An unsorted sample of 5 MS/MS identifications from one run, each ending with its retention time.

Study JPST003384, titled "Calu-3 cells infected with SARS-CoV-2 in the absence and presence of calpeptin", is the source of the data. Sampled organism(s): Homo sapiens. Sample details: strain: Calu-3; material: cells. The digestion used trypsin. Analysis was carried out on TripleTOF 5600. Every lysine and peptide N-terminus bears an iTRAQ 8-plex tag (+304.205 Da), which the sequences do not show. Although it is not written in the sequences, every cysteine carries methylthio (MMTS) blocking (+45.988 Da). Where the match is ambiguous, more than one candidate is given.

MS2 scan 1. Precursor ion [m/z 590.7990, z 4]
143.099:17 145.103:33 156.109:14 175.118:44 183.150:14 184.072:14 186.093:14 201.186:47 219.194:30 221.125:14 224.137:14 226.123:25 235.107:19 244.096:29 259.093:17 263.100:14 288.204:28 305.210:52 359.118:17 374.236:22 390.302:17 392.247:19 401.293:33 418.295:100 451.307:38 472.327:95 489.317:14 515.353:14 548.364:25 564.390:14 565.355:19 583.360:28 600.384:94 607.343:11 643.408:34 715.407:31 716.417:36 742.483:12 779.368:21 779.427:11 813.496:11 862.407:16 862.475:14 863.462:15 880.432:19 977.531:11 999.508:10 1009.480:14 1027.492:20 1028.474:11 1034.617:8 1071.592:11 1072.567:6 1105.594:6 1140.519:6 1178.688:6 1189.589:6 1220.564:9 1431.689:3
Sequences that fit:
1. STNGDTFLGGEDFDQALLR [99%]
Marked peaks:
y1: 175.12
y2: 288.20
internal GGED: 359.12
b1: 392.25
y3: 401.29
y4: 472.33
y5-17: 583.36
y5: 600.38
b3: 607.34
y6: 715.41
b6-18: 862.41
y7: 862.48
b6: 880.43
a7: 999.51
b7-18: 1009.48
b7: 1027.49
RT: 53.5 min

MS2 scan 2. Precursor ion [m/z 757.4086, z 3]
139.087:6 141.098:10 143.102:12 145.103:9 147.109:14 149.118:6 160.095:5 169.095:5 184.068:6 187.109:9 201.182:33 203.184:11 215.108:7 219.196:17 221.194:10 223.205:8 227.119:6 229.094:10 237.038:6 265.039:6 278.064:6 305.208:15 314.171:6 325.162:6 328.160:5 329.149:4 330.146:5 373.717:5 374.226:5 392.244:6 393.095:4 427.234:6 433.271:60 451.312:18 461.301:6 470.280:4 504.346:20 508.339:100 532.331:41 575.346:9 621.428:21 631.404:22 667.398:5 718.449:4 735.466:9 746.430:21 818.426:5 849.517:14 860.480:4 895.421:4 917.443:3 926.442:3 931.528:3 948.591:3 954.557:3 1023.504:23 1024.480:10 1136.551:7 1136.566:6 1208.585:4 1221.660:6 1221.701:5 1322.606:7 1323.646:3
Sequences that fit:
1. QVVDCQLADVNNIGK [99%]
Marked peaks:
internal NN: 229.09
internal CQ: 278.06
internal VVD: 314.17
internal VNN: 328.16
b1: 433.27
y1: 451.31
a2: 504.35
y2: 508.34
b2: 532.33
y3: 621.43
b3: 631.40
y4-17: 718.45
y4: 735.47
b4: 746.43
y5: 849.52
b5: 895.42
y6: 948.59
b6: 1023.50
b7: 1136.57
RT: 48.5 min

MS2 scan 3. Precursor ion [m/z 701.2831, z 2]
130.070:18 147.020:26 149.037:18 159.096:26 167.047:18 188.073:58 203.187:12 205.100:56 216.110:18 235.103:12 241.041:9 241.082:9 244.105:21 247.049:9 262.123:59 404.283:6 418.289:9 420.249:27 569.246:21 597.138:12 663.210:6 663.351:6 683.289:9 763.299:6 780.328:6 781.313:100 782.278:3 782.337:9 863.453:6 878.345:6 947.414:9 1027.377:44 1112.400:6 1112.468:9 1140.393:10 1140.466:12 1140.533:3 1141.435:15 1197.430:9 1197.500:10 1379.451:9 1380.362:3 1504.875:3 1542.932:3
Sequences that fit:
1. DCPDPCIGW [99%]
Marked peaks:
immonium W: 159.10
y1: 205.10
y2: 262.12
b1: 420.25
b2: 569.25
b6: 1027.38
a7: 1112.47
b7: 1140.47
b8: 1197.50
RT: 61.7 min

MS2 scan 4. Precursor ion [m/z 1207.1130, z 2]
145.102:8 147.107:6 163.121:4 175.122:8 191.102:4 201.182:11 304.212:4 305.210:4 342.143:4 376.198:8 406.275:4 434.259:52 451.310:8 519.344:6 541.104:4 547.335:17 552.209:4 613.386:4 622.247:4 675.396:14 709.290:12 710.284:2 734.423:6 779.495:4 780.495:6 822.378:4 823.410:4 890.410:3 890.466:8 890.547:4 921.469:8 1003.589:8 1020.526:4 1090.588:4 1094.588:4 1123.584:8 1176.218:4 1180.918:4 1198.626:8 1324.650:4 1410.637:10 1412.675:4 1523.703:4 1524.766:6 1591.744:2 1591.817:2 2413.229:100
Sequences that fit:
1. ELQSQISDTSVVLSMDNSR [99%]
Marked peaks:
y1: 175.12
cleaved tag: 305.21
y3: 376.20
b1: 434.26
a2: 519.34
b2: 547.34
b3: 675.40
y6: 709.29
y7: 822.38
b6: 1003.59
y9: 1020.53
b7: 1090.59
y13: 1410.64
b12: 1591.82
precursor: 2413.23
RT: 49.1 min

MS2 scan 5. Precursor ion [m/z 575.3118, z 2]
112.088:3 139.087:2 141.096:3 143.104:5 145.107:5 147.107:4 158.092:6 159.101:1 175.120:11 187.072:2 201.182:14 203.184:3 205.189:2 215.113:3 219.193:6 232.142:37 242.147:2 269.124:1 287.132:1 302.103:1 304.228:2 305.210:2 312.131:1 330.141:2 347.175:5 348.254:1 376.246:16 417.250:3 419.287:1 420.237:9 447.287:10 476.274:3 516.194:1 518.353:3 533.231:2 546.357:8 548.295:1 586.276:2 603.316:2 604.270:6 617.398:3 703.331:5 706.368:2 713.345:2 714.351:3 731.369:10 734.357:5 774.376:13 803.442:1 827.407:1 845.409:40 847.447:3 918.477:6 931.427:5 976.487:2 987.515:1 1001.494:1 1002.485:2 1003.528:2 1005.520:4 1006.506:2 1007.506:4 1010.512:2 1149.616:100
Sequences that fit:
1. AAVAGEDGR [99%]
Marked peaks:
immonium R-17: 112.09
y1-17: 158.09
y1: 175.12
y2-17: 215.11
y2: 232.14
y3-17: 330.14
a1: 348.25
b1: 376.25
a2: 419.29
b2: 447.29
a3: 518.35
y5: 533.23
b3: 546.36
y6: 604.27
b4: 617.40
y7: 703.33
y8: 774.38
b6: 803.44
b7: 918.48
precursor: 1149.62
RT: 23.5 min